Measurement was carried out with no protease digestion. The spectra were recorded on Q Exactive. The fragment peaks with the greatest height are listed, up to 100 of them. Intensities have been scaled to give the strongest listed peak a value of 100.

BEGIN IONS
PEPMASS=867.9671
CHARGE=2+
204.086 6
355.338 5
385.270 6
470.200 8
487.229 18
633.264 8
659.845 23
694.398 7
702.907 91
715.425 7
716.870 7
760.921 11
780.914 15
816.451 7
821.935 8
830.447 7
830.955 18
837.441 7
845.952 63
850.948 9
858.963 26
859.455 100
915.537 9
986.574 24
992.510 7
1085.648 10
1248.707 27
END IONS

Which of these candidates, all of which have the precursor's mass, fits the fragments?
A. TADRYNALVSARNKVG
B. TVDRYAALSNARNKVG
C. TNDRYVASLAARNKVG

Best fit: C

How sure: 0.99
Identified fragments: 715.425 -> y7; 915.537 -> y9; 986.574 -> y10; 1085.648 -> y11; 1248.707 -> y12; 702.907 -> y13++; 487.229 -> b4; 659.845 -> b12++; 716.870 -> b13++; 780.914 -> b14++; 830.447 -> b15++; 694.398 -> y13-NH3++; 470.200 -> b4-NH3; 633.264 -> b5-NH3; 821.935 -> b15-NH3++; 858.963 -> prec-H2O++; 859.455 -> prec-NH3++